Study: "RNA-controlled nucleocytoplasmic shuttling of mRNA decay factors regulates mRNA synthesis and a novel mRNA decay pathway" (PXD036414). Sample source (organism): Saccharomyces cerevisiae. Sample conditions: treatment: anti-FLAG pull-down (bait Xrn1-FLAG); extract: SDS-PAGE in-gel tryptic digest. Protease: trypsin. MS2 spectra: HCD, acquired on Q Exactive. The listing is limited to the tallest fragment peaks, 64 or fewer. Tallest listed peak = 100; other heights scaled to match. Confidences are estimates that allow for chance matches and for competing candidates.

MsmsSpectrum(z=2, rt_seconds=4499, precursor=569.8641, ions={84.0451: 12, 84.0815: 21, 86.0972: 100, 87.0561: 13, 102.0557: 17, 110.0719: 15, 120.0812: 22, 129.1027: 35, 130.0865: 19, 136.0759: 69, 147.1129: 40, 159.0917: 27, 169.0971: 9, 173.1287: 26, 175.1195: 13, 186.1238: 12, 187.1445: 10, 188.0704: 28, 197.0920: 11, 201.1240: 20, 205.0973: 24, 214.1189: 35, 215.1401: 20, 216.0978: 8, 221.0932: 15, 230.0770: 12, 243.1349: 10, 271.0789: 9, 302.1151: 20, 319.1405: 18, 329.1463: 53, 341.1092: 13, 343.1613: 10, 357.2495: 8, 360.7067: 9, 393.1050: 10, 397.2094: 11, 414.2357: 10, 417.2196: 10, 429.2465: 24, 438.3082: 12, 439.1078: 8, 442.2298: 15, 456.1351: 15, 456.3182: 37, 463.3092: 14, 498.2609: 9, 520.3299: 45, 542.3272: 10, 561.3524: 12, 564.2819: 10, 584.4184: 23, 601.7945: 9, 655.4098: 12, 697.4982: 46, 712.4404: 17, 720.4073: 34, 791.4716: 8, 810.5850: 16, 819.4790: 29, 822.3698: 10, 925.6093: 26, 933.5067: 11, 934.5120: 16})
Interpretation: VNDIIKPLVK
Probability correct: 99%
Other candidates: -
Chemical formula: C53H95N13O14
Calculated mass: 1137.7121 Da
Intensity explained: 47%
Bonds covered: 7 of 9
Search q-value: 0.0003
Protein: RNA polymerase II-associated protein 1 (PAF1, P38351)
Protein positions: 315-324
Residues whose order the peaks leave open: P7-V9
Explained peaks: [(147.1129, "y1"), (456.3182, "y4"), (584.4184, "y5"), (697.4982, "y6"), (810.5850, "y7"), (925.6093, "y8"), (463.3092, "y8^2"), (520.3299, "y9^2"), (214.1189, "b2"), (329.1463, "b3"), (442.2298, "b4"), (129.1027, "y1-18"), (130.0865, "y1-17"), (438.3082, "y4-18"), (197.0920, "b2-17"), (186.1238, "a2"), (414.2357, "a4"), (561.3524, "prec-17^2"), (343.1613, "internal-NDI"), (84.0815, "imm(K-17)"), (86.0972, "imm(L/I)"), (87.0561, "imm(N)")]